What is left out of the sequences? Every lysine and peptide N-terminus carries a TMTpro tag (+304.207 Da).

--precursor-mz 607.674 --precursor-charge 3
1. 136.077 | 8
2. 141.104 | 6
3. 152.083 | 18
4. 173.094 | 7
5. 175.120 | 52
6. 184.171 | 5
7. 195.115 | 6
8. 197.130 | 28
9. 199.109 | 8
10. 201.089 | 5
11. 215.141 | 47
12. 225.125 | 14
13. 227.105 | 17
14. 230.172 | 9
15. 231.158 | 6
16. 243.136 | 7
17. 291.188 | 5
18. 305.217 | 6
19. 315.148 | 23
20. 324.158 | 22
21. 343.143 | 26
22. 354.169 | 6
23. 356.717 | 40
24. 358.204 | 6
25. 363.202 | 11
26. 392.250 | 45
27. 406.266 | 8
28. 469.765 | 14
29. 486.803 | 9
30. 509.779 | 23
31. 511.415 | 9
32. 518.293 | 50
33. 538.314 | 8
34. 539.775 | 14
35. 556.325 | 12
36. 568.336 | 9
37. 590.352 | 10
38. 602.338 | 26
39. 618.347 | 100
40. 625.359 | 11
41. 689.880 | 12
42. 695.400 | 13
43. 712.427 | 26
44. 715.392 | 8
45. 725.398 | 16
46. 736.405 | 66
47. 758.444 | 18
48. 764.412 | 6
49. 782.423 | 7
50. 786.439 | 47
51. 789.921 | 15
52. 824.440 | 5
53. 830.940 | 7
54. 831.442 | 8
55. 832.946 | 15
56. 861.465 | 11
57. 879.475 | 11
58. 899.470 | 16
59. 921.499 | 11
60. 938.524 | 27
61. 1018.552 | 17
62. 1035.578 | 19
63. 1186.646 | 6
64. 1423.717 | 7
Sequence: SPEPAPPEPQGVRR
Certainty: near certain
Modifications: only the fixed ones
Intensity explained: 55%
Bond coverage: 6 of 13
Protein: LON peptidase N-terminal domain and ring finger 2 (Lonrf2, F6ZE64)
Protein's organism: Mus musculus
Precursor neutral mass: 1820.000 Da
Order taken from the database: P2-E3, P4-A5, P7-E8, P9-R13
Fragment assignments: {"y1": 175.120, "y6": 712.427, "y6(2+)": 356.717, "y8": 938.524, "y8(2+)": 469.765, "y9": 1035.578, "y9(2+)": 518.293, "y11(2+)": 602.338, "b1": 392.250, "b3": 618.347, "b5": 786.439, "y6-NH3": 695.400, "y7-NH3": 824.440, "y8-NH3": 921.499, "y9-NH3": 1018.552, "y9-NH3(2+)": 509.779, "y11-NH3": 1186.646, "a3": 590.352, "a5": 758.444, "int. PP": 195.115, "int. PE-CO": 199.109, "int. PE": 227.105, "int. PEP": 324.158, "int. PQGVR": 538.314, "intact tag": 305.217}

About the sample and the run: The sample analysed here came from Mus musculus. Conditions of this sample: run type: fraction series; material: neocortex; fraction: basic pH fraction 30. Proteins were proteolysed with trypsin. Instrument = Orbitrap Exploris 480; fragmentation = HCD.